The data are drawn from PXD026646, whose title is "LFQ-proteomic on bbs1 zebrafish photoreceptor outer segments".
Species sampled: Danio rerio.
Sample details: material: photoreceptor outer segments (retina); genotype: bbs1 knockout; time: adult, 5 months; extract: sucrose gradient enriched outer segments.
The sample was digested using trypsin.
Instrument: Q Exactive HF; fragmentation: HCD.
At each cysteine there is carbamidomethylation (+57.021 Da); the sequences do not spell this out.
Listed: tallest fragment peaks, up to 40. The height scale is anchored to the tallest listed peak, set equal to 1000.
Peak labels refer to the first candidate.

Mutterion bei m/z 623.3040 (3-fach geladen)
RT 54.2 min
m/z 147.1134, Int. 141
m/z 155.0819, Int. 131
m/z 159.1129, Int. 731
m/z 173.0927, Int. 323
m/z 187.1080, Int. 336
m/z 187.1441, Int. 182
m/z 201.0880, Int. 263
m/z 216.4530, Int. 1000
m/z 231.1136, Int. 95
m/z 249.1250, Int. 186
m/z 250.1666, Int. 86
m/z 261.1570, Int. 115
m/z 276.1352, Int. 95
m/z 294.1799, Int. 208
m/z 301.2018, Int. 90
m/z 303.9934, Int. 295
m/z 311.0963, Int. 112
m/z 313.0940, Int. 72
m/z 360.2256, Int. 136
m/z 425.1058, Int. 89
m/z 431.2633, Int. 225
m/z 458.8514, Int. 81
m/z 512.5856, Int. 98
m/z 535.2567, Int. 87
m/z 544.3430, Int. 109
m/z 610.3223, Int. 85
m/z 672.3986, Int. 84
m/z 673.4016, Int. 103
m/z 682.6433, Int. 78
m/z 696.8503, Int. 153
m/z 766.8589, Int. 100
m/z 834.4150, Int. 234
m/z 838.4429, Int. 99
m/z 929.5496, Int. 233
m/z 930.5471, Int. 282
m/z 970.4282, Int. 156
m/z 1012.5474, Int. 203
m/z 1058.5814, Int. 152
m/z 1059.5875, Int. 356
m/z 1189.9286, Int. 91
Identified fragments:
mz,ion
147.1134,y1
173.0927,a2
201.0880,b2
294.1799,y2
696.8503,y11++
834.4150,y13++
1012.5474,y8
Candidate sequences:
* AEFQNEHPIHELEFK | 90%
Modified residues: none | Molecular formula: C85H122N22O26 | Theoretical neutral mass: 1866.8901 Da | Error: +0.1 ppm | Bonds covered: 5 of 14 | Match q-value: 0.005 | Species: Danio rerio
Likely interfering peptide: SVEGSLQLAVNK (2+, m/z 622.85): b2 187.1080, y2 261.1570, y3 360.2256, y4 431.2633, y5 544.3430, y9 929.5496, y10 1058.5814